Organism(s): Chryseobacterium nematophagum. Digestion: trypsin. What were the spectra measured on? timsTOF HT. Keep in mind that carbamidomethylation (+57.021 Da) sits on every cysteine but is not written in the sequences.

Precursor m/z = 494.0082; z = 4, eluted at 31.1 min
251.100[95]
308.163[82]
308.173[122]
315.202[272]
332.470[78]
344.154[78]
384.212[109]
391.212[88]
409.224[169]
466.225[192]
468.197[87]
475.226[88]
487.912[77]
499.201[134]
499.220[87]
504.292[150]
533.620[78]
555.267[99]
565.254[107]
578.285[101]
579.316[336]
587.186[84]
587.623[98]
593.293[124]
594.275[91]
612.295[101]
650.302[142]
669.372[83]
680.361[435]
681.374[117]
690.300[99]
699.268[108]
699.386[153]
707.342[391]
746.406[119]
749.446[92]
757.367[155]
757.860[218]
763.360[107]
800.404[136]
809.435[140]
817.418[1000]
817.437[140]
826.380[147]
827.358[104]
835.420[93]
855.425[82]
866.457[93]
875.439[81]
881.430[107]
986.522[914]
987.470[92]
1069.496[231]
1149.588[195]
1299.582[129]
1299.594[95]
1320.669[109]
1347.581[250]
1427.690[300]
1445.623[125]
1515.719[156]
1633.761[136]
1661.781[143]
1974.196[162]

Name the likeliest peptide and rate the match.
VIVFSKGDEYKNYDPAK (99%)

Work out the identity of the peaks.
315.202	y3
555.267	y9-H2O^2
587.623	y15^3
593.293	y5
650.302	y11^2
690.300	y6-NH3
707.342	y6
757.860	y13^2
817.418	y7-H2O
835.420	y7
1299.582	y11
1427.690	y12
1661.781	y14

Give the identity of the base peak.
The peak at m/z 817.418 is y7-H2O: the last 7 residues (KNYDPAK), charge 1+ after loss of water.

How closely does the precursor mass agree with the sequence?
Compared with the calculated m/z (494.0058), the error amounts to +4.8 ppm.